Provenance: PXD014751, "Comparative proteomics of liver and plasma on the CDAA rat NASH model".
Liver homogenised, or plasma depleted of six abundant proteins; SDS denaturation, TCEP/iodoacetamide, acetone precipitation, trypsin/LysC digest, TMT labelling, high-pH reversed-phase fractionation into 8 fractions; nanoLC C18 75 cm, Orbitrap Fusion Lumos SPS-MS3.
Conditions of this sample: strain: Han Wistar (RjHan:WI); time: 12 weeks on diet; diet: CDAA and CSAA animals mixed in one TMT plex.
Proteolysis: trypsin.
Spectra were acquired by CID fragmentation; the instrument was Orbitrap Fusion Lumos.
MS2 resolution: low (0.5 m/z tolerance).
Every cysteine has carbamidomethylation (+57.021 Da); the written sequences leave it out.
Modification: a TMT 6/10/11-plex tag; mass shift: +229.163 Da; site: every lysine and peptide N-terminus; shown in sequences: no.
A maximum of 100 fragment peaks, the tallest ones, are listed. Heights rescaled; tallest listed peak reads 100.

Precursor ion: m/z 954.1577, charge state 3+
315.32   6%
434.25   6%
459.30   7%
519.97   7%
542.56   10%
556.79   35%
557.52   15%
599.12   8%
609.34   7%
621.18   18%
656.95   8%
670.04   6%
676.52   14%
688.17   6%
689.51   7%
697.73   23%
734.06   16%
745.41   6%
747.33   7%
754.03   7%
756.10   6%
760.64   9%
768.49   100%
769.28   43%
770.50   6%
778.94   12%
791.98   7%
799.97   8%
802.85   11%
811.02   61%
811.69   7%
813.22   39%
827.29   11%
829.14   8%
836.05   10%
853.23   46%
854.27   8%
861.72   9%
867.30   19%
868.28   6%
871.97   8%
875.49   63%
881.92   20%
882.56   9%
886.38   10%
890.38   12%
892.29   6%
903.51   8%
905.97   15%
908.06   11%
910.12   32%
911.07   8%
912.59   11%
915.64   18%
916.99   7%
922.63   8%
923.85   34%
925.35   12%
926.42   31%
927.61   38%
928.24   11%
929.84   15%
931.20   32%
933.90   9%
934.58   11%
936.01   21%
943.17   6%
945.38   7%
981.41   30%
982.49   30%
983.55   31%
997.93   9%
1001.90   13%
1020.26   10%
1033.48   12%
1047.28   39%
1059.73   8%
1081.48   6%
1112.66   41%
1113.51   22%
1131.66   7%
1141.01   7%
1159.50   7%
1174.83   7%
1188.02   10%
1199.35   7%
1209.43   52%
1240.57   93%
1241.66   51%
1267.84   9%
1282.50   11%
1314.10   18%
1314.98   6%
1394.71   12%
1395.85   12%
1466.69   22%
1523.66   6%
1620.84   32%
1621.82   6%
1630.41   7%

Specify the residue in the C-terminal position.
That is asparagine (N).

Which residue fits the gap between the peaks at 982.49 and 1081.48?
Delta = 98.99; match: valine (V) (residue mass 99.07).

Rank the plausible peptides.
IPEDEIWQPEPESVDVPARPITN
Reliability: 0.99

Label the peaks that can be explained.
a1+ = 315.32; y8++ = 434.25; b7++ = 556.79; y13++ = 697.73; b10++ = 734.06; y7+ = 768.49; y15++ = 811.02; b13++ = 890.38; b6+ = 926.42; b14-H2O++ = 931.20; y9+ = 982.49; b15++ = 997.93; b16++ = 1047.28; y10+ = 1081.48; b7+ = 1112.66; b7+ iso1 = 1113.51; b19++ = 1209.43; b8+ = 1240.57; b8+ iso1 = 1241.66; b21++ = 1314.10; y13+ = 1394.71; y13+ iso1 = 1395.85; b10+ = 1466.69; y14+ = 1523.66; y15+ = 1620.84; y15+ iso1 = 1621.82

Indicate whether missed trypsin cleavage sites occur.
Zero missed sites.